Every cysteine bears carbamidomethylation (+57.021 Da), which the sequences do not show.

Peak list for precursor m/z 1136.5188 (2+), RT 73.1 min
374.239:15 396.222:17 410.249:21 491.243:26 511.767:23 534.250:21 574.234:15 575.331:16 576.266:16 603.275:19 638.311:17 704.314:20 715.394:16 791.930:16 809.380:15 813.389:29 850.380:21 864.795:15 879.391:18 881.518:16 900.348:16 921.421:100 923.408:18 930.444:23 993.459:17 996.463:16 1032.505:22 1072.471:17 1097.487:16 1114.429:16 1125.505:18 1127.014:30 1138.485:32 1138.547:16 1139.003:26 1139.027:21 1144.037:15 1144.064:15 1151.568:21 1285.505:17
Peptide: TVFADSNIDSVMAPDAFVCGR (0.60)
Assignments: 491.24 y4 | 638.31 y5 | 921.42 y8 | 534.25 b5 | 704.31 y13-NH3++ | 603.28 b6-H2O

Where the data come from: The origin of the sample is Homo sapiens. The sample: material: esophagogastric junction tissue. The proteins underwent trypsin digestion. Instrument for these spectra: autoflex.